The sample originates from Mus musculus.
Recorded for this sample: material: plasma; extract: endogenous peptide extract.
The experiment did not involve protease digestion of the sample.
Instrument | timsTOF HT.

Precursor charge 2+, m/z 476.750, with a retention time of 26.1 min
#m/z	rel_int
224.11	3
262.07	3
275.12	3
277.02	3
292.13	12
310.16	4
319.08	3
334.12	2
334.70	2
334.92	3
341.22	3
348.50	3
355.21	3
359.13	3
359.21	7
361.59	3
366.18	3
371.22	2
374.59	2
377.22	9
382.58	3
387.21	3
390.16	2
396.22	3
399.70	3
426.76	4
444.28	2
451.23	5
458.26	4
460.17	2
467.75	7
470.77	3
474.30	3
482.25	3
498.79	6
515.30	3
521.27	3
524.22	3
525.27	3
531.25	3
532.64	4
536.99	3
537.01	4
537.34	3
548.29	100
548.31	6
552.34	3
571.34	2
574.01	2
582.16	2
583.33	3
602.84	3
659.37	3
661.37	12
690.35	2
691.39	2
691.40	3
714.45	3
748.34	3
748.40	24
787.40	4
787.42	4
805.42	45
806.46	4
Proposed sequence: FGSIPREF, probability 0.99
Calculated monoisotopic mass: 951.4814 Da | Share of listed intensity explained: 56% | Neutral mass: 951.485 Da | Residues whose order the peaks leave open: R6-E7
Peaks accounted for: b(3) = 292.13; b(4)-H2O = 387.21; y(3) = 451.23; p-H2O(2+) = 467.75; y(4)-NH3 = 531.25; y(4) = 548.29; y(5) = 661.37; y(6) = 748.40; b(7) = 787.40; y(7) = 805.42